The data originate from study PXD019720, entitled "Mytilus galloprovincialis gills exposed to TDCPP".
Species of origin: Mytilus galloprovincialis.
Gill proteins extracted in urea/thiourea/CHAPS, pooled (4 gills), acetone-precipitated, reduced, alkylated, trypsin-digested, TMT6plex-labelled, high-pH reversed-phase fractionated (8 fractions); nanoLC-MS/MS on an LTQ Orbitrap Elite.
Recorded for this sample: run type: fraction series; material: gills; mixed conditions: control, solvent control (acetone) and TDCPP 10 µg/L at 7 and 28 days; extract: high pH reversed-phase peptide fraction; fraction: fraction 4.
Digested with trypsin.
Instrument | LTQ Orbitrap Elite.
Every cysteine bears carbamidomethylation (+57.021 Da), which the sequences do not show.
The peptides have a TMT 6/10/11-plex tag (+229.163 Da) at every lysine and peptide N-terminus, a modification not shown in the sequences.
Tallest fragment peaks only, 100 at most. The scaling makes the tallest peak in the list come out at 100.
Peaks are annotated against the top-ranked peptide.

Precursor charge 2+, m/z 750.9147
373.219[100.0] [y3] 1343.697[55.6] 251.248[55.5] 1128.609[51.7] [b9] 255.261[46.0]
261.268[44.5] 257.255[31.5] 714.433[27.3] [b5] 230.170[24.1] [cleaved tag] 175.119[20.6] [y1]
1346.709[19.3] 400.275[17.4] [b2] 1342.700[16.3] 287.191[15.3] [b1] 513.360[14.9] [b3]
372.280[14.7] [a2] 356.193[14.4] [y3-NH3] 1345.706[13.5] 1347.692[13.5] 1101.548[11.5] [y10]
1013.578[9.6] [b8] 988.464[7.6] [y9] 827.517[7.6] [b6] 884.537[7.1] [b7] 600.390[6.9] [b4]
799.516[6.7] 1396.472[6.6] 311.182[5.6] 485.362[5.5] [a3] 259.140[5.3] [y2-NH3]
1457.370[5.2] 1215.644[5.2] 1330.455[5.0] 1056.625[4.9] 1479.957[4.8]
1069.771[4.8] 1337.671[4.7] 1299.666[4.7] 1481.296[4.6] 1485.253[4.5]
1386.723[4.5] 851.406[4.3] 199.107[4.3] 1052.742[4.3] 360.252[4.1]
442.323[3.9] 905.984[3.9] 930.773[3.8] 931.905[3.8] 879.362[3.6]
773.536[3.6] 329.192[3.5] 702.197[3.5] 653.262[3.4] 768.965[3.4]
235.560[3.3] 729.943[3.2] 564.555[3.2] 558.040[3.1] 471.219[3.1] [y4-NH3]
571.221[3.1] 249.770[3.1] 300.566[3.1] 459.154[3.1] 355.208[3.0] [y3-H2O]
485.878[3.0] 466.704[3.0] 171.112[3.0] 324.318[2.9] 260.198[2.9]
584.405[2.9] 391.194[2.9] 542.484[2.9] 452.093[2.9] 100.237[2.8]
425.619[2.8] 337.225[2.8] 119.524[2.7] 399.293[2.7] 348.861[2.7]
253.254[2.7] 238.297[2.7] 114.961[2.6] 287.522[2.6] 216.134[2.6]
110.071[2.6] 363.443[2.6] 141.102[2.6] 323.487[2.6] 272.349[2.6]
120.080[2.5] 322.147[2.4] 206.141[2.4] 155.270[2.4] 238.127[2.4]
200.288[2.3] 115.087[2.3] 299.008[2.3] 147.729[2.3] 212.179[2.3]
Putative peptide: GILSNLGEDPTR (confidence 0.99)
PTMs: only the fixed ones
Calculated monoisotopic mass: 1499.8147 Da
Cleavages seen: 10 of 11
Protein match: GTP cyclohydrolase 1 (MGAL_10B007271, A0A8B6EA72)
Precursor neutral mass: 1499.815 Da
Order not fixed by the main ion series: P10-T11